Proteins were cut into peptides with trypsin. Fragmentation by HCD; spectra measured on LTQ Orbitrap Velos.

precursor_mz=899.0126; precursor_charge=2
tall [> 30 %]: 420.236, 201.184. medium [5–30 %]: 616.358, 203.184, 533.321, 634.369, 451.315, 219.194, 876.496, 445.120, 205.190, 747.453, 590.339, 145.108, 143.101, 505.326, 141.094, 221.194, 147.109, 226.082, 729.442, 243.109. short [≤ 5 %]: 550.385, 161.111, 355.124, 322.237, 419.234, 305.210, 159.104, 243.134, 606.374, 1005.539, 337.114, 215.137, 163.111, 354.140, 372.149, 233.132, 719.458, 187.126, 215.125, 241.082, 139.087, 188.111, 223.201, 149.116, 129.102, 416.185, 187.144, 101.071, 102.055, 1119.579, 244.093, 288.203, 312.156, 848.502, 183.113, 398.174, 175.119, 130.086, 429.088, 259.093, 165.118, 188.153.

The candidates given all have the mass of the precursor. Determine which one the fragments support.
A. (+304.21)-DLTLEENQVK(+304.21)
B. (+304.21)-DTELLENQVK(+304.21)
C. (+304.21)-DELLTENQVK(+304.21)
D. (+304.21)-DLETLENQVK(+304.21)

Candidate A.

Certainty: almost certain
Interpreted peaks:
101.071	Imm-Q
102.055	Imm-E
187.144	internal LT-CO
215.137	internal LT
226.082	internal EN-H2O
241.082	internal EE-H2O
243.109	internal NQ
243.134	internal LE
244.093	internal EN
259.093	internal EE
305.210	cleaved tag
354.140	internal ENQ-H2O
372.149	internal ENQ
420.236	b1
451.315	y1
505.326	a2
533.321	b2
550.385	y2
606.374	a3
616.358	b3-H2O
634.369	b3
719.458	a4
729.442	b4-H2O
747.453	b4
848.502	a5
876.496	b5
1005.539	b6
1119.579	b7